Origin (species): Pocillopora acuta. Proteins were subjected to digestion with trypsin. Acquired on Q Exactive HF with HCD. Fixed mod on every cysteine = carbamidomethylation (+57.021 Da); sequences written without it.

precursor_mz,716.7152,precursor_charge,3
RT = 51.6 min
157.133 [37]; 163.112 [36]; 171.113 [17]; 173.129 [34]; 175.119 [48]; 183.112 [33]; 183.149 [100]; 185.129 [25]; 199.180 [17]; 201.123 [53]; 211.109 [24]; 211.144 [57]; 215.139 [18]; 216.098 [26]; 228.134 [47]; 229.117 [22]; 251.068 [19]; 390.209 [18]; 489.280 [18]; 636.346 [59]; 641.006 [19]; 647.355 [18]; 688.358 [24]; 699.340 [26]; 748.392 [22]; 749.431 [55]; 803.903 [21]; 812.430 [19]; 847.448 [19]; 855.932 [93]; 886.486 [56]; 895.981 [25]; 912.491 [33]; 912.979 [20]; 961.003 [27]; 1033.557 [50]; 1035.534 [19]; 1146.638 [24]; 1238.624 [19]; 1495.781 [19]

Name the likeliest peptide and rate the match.
LNPISQSDFLFHLFVTNR (firm, 99%)

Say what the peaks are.
internal IS-CO 173.129
y1 175.119
internal IS-H2O 183.112
internal PI-CO 183.149
internal IS 201.123
b2-NH3 211.109
internal PI 211.144
internal SQ 216.098
b2 228.134
y3 390.209
y4 489.280
y5 636.346
y16³⁺ 641.006
y10²⁺ 647.355
y12²⁺ 748.392
y6 749.431
y13-NH3²⁺ 803.903
y13²⁺ 812.430
y14²⁺ 855.932
y7 886.486
y15²⁺ 912.491
y16²⁺ 961.003
y8 1033.557
y9 1146.638
y12 1495.781